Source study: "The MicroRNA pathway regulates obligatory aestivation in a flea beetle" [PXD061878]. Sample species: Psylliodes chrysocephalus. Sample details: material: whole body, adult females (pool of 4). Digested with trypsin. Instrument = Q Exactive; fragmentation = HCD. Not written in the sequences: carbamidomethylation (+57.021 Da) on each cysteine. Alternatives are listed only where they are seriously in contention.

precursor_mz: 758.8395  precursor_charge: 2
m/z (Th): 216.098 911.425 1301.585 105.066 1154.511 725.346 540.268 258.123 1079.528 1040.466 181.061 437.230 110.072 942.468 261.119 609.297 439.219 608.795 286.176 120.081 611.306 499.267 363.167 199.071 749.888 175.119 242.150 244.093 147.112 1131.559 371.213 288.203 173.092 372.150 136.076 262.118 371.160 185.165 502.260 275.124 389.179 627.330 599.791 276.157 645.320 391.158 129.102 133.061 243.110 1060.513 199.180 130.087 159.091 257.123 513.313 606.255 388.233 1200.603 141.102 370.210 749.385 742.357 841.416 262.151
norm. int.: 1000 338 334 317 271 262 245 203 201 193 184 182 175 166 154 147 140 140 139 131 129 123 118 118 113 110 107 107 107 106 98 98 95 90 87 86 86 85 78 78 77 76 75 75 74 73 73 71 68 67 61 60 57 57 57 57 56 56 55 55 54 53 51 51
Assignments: 147.11 is y1+ +K, 276.16 is y2+ +E, 439.22 is y3+ +Y, 540.27 is y4+ +T, 611.31 is y5+ +A, 725.35 is y6+ +N, 911.43 is y7+ +W, 1040.47 is y8+ +E, 1154.51 is y9+ +N, 1301.59 is y10+ +F, 216.10 is b2+ +SQ, 363.17 is b3+ +F, 606.26 is b5+ +NE, 129.10 is y1-H2O+, 130.09 is y1-NH3+, 199.07 is b2-NH3+, 173.09 is AT internal, 244.09 is NE internal, 262.12 is FN internal, 391.16 is FNE internal, 120.08 is imm. F, 136.08 is imm. Y, 159.09 is imm. W
Best hit: SQFNEWNATYEK (very high)
Elemental formula: C68H93N17O23; Monoisotopic mass: 1515.6630 Da; Precursor mass error: +0.9 ppm; Intensity explained: 49%; Backbone bonds with an ion: 10 of 11; Species: Psylliodes chrysocephalus; Precursor neutral mass: 1515.664 Da